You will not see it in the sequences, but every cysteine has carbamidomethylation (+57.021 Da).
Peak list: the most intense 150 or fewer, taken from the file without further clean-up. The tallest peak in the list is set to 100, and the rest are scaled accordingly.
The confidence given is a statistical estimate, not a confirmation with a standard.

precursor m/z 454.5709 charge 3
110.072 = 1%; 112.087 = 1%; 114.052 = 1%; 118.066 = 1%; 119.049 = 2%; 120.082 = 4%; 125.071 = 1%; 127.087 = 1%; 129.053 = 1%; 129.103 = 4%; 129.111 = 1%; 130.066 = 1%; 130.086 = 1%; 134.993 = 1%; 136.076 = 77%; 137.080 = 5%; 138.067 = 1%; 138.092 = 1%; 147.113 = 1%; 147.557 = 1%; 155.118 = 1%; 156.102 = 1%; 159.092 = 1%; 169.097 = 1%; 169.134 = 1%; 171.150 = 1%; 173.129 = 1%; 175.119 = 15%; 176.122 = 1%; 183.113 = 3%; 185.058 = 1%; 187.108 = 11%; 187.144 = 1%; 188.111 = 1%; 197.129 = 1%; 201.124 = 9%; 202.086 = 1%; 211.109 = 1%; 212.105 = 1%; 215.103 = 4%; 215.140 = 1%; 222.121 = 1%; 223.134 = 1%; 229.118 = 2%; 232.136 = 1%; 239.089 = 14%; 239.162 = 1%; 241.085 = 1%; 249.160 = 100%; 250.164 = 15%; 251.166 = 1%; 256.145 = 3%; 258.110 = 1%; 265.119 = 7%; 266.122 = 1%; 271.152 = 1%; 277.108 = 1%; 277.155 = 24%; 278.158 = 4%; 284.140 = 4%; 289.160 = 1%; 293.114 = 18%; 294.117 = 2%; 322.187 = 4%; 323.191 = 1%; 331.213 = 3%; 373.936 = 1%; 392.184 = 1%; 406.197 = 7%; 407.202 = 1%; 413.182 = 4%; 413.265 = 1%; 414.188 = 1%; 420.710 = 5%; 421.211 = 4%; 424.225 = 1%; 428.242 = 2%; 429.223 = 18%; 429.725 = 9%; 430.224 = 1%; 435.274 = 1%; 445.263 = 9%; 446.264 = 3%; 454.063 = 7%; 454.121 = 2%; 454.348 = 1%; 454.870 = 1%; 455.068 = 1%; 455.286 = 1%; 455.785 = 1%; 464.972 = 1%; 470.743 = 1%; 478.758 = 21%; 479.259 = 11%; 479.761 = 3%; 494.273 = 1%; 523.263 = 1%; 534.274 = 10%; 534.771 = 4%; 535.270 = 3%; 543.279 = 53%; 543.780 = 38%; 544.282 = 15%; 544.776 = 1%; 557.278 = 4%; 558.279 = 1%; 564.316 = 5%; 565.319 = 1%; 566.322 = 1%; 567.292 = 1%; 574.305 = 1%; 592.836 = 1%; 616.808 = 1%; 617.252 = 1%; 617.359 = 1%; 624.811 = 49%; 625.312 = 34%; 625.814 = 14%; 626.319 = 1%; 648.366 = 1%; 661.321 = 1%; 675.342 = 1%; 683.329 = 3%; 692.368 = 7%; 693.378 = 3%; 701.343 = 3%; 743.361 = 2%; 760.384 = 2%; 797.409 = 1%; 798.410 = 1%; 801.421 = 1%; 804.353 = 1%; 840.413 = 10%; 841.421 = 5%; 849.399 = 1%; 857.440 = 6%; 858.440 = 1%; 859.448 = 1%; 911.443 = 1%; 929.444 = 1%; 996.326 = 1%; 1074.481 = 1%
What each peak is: imm(R-NH3) (112.087); imm(Y) (136.076); imm(Y) isotope (137.080); imm(W) (159.092); int VP-CO (169.134); y1 (175.119); y1 isotope (176.122); int VP (197.129); int EV-CO (201.124); int EV-H2O (211.109); y3^2+ (223.134); int EV (229.118); a2 (249.160); a2 isotope (250.164); a2 2nd isotope (251.166); int PW-CO (256.145); int YE-CO (265.119); int YE-CO isotope (266.122); int NR (271.152); b2 (277.155); b2 isotope (278.158); int PW (284.140); int YE (293.114); int YE isotope (294.117); int YEV (392.184); b3 (406.197); b3 isotope (407.202); int PWE (413.182); int PWE isotope (414.188); y6-NH3^2+ (420.710); y6-NH3^2+ isotope (421.211); y3-NH3 (428.242); y6^2+ (429.223); y6^2+ isotope (429.725); y6^2+ 2nd isotope (430.224); y3 (445.263); y3 isotope (446.264); y7^2+ (478.758); y7^2+ isotope (479.259); y7^2+ 2nd isotope (479.761); y8-H2O^2+ (534.274); y8-H2O^2+ isotope (534.771); y8-H2O^2+ 2nd isotope (535.270); y8^2+ (543.279); y8^2+ isotope (543.780); y8^2+ 2nd isotope (544.282); y4-NH3 (557.278); y4-NH3 isotope (558.279); y4 (574.305); y9^2+ (624.811); y9^2+ isotope (625.312); y9^2+ 2nd isotope (625.814); y9^2+ 3rd isotope (626.319); int PWENR (683.329); y5-NH3 (743.361); y5 (760.384); y6-NH3 (840.413); y6-NH3 isotope (841.421); y6 (857.440); y6 isotope (858.440); y6 2nd isotope (859.448)
Best candidate: IYEVPWENRR (0.99)
Chemical formula: C62H92N18O17 | Monoisotopic mass: 1360.6888 Da | Matched intensity: 83% | Organism: Homo sapiens | Measured neutral mass: 1360.691 Da

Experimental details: The sample comes from Homo sapiens. The fragmentation method was HCD.